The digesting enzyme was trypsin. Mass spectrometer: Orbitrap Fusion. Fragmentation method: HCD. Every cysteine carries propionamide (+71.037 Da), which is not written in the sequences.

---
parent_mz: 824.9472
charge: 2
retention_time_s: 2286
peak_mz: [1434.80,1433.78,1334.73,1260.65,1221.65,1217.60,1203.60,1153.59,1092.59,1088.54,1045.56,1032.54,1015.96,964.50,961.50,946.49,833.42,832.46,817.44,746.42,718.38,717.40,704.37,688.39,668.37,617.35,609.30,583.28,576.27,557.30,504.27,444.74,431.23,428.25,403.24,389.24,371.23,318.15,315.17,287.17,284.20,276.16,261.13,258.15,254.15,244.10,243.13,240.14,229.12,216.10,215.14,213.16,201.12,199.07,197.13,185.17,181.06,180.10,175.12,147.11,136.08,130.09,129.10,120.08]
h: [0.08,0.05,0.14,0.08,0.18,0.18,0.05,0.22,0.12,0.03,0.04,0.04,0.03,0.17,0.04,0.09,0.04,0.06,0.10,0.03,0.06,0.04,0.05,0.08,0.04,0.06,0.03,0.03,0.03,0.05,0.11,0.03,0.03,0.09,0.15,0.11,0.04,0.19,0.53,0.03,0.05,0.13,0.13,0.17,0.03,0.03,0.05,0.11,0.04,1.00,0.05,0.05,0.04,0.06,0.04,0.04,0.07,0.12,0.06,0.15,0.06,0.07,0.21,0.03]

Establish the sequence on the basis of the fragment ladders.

Precursor at m/z 824.9472 and 2+, hence neutral mass 1647.880 Da.

In the y series, reading runs from the C-terminus and begins at water plus a proton (19.018):
y1 147.11: +128.09 = K
y2 276.16: +129.05 = E
y3 389.24: +113.08 = L/I
y4 504.27: +115.03 = D
y5 617.35: +113.08 = L/I
y6 688.39: +71.04 = A
y7 817.44: +129.05 = E
y8 964.50: +147.06 = F
y9 1092.59: +128.09 = K
y10 1221.65: +129.06 = E
y11 1334.73: +113.08 = L/I
y12 1433.78: +99.05 = V
Intact peptide (MH+) less the final y ion: 215.11 = tentatively K + S, or N + T, or Q + S, order unknown

Here is the b series, read from the N-terminus and starting from a proton (1.007):
b2 216.10: +215.09 = tentatively N + T, or Q + S, order unknown
b3 315.17: +99.07 = V
b4 428.25: +113.08 = L/I
b5 557.30: +129.05 = E
b7 832.46: +275.16 = tentatively F + K, order unknown
b8 961.50: +129.04 = E
b9 1032.54: +71.04 = A
b11 1260.65: +228.11 = tentatively D + L/I, or E + V, or M + P, order unknown
Spacing between the final b ion and MH+ minus water: 370.23 = an unassigned stretch

Sequence with mass gaps: [215.09]VLEKFEALDLEK. Leu and Ile weigh the same, so both are written L.

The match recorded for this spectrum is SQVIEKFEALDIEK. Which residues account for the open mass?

Gap 215.09 -> SQ (215.091)
Its calculated mass is 1647.872 Da, and the precursor gives 1647.880.

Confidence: 99%
Identified fragments: 216.10 = b2+ | 315.17 = b3+ | 129.10 = y1-H2O+ | 1221.65 = y10+ | 258.15 = y2-H2O+ | 964.50 = y8+ | 147.11 = y1+ | 1334.73 = y11+ | 276.16 = y2+ | 1092.59 = y9+ | 389.24 = y3+ | 504.27 = y4+ | 817.44 = y7+ | 946.49 = y8-H2O+ | 428.25 = b4+ | 688.39 = y6+ | 1434.80 = y12+ M+1 | 1260.65 = b11+ | 130.09 = y1-NH3+ | 617.35 = y5+ | 199.07 = b2-NH3+ | 832.46 = b7+ | 1433.78 = y12+ | 243.13 = IE internal | 557.30 = b5+ | 213.16 = VI internal | 215.14 = IE-CO internal | 668.37 = b6-NH3+ | 201.12 = LD-CO internal | 1032.54 = b9+ | 371.23 = y3-H2O+ | 961.50 = b8+ | 185.17 = VI-CO internal | 717.40 = y12++ | 229.12 = LD internal | 120.08 = immonium F | 287.17 = a3+